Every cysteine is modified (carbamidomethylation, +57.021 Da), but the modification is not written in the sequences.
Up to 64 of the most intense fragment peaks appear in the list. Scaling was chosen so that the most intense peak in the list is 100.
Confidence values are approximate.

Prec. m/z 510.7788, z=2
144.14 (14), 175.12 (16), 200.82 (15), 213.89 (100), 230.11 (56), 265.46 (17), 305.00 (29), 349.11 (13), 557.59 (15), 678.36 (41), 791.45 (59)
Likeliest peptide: TQLTMLSAR
Certainty: very likely
Next best: none
Measured neutral mass: 1019.543 Da
Order not shown by the fragments: T1-Q2, T4-A8
Annotation:
* 175.12 = y1
* 678.36 = y6
* 791.45 = y7
* 230.11 = b2

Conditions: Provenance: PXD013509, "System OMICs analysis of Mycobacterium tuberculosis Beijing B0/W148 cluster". Taxon: Mycobacterium tuberculosis. Experimental condition: material: cells; medium: Middlebrook 7H9 with OADC; extract: whole-cell lysate, in-gel trypsin digest. The enzyme used for digestion was trypsin. The spectra were recorded on Q Exactive.